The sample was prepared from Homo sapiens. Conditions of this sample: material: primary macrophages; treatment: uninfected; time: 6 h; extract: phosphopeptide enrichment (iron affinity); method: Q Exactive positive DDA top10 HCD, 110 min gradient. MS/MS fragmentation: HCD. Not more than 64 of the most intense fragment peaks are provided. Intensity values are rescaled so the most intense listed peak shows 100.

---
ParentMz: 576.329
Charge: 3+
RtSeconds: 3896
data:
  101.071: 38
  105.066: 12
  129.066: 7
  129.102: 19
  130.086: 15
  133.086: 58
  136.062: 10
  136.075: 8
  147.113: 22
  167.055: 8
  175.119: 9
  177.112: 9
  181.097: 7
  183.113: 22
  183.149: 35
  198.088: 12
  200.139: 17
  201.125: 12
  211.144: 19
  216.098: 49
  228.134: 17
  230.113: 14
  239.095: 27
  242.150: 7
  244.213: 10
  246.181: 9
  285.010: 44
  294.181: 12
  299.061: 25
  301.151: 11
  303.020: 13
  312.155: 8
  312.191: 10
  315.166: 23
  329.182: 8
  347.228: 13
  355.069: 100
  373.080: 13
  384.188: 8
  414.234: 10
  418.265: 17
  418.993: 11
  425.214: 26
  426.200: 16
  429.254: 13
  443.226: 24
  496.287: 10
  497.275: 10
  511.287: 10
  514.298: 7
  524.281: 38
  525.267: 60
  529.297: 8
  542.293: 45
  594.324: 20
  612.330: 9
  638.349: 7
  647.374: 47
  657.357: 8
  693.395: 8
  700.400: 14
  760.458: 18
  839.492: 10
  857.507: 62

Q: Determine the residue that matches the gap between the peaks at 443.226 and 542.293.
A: Difference 99.067, in line with valine (V) (residue mass 99.068).

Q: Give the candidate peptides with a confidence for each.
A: QVTNVLSQPLTQATVK
Assignment confidence: 99%

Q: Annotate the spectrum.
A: 101.071 is a1; 129.102 is y1-H2O; 130.086 is y1-NH3; 147.113 is y1; 183.149 is int(PL-CO); 198.088 is int(TN-H2O); 200.139 is a2; 201.125 is y4-NH3 2+; 211.144 is int(PL); 216.098 is int(TN); 228.134 is b2; 230.113 is int(TQ); 246.181 is y2; 294.181 is int(PLT-H2O); 301.151 is int(TQA); 312.155 is b3-NH3; 312.191 is int(PLT); 315.166 is int(VTN); 329.182 is b3; 347.228 is y3; 414.234 is int(VTNV); 418.265 is y4; 425.214 is b4-H2O; 426.200 is b4-NH3; 429.254 is y8 2+; 443.226 is b4; 511.287 is int(PLTQA); 514.298 is a5; 524.281 is b5-H2O; 525.267 is b5-NH3; 529.297 is y5-NH3; 542.293 is b5; 612.330 is int(PLTQAT); 638.349 is b6-NH3; 647.374 is y6; 760.458 is y7; 839.492 is y8-H2O; 857.507 is y8

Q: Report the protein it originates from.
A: Dolichyl-diphosphooligosaccharide--protein glycosyltransferase subunit 2 (RPN2, P04844), residues 291 to 306.

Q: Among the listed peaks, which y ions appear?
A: y1, y2, y3, y4, y6, y7 and y8.